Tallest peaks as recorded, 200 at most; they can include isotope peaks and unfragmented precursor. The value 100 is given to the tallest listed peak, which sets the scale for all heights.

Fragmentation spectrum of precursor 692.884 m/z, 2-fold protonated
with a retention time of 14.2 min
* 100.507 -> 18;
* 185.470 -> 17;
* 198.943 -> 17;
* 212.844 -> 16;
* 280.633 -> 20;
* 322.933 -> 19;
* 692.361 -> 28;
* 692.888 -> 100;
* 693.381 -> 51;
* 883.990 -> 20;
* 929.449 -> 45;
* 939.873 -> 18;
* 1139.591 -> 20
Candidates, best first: {"EVVRNEAMPIVK": "60%"}
Precursor neutral mass: 1383.753 Da
Fragment assignments: b8 at 929.45; b10 +PI at 1139.59; p^2 at 692.89

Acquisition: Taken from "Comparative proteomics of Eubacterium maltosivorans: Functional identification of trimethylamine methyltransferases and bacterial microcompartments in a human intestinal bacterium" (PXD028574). Material from Eubacterium maltosivorans was analysed. Cell pellets were sonicated, reduced (DTT), denatured (urea), alkylated (acrylamide), cleaned up by PAC on speedbeads, trypsin-digested overnight; peptides analysed by nanoLC-MS/MS on an Orbitrap Exploris 480. The sample: material: cells; medium: basal medium with 2.5 g/L peptone and 2.5 g/L yeast extract; treatment: carnitine; dose: 20 mM; time: late exponential phase. Cleaved with trypsin. The instrument in this experiment was Orbitrap Exploris 480; ions were fragmented by HCD.